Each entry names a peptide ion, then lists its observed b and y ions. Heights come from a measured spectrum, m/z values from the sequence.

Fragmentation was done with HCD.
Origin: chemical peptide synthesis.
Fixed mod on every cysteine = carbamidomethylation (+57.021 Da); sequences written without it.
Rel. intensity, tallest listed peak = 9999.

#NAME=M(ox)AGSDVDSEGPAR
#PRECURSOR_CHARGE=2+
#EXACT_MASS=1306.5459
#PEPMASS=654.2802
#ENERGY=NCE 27
# m/e	rel_int	Annotation
175.119	1273	y1
219.080	7270	b2
276.101	1817	b3
363.133	1637	b4
400.230	3454	y4
478.160	1455	b5
577.229	909	b6
616.305	4182	y6
731.332	8910	y7
830.400	3818	y8
945.427	4545	y9
1032.459	5092	y10
1089.481	9999	y11
1160.518	2363	y12

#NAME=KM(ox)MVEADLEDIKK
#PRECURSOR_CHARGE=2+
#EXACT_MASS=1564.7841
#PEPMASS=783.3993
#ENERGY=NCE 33
# m/e	rel_int	Annotation
147.113	5000	y1
275.208	9999	y2
276.138	4441	b2
388.292	7220	y3
407.178	1110	b3
411.180	555	b7^2
503.319	3333	y4
506.247	2221	b4
632.361	1666	y5
635.289	1666	b5
706.326	555	b6
719.352	2221	y12^2
745.445	4441	y6
821.353	2777	b7
860.472	2221	y7
931.509	5000	y8
934.437	1666	b8
1060.552	8328	y9
1063.480	1110	b9
1159.620	5000	y10
1178.507	4441	b10
1290.661	9445	y11
1437.696	1666	y12

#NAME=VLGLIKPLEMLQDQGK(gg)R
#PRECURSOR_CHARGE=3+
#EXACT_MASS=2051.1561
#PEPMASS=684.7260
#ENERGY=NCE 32
# m/e	rel_int	Annotation
175.119	3000	y1
213.160	4299	b2
270.181	3200	b3
383.265	2199	b4
479.757	800	y7^2
602.337	5698	y4
714.867	2199	y11^2
717.364	9999	y5
778.914	2300	y12^2
835.456	1000	y13^2
845.422	8700	y6
920.509	5297	y15^2
958.506	2900	y7
963.624	3401	b9
977.051	1700	y16^2
1089.547	1500	y8
1094.664	2600	b10
1207.748	1200	b11
1428.726	5600	y11

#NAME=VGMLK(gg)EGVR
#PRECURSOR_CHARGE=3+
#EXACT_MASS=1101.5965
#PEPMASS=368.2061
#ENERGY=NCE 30
# m/e	rel_int	Annotation
157.097	1700	b2
175.119	2500	y1
274.187	600	y2
288.138	1400	b3
331.209	6201	y3
351.698	900	y5^2
401.222	300	b4
408.240	1800	y6^2
460.251	9999	y4
473.761	1300	y7^2
502.271	300	y8^2
702.389	4699	y5
815.473	3501	y6

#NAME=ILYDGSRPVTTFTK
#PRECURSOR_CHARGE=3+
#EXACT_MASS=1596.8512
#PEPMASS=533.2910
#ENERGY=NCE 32
# m/e	rel_int	Annotation
147.113	800	y1
227.175	1300	b2
248.160	1200	y2
395.229	400	y3
496.277	200	y4
547.304	2600	y10^2
597.324	200	y5
604.817	1600	y11^2
686.349	9999	y12^2
742.891	3401	y13^2
793.445	300	y7
1093.600	100	y10
1208.627	200	y11

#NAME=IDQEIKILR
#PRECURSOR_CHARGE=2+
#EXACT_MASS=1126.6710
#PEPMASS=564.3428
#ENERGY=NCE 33
# m/e	rel_int	Annotation
175.119	5097	y1
229.118	2099	b2
288.203	1600	y2
357.177	1500	b3
401.287	2300	y3
450.287	3000	y7^2
486.219	1500	b4
507.801	9999	y8^2
529.382	5600	y4
599.304	500	b5
642.466	4799	y5
771.509	5400	y6
899.567	3401	y7
1014.594	4499	y8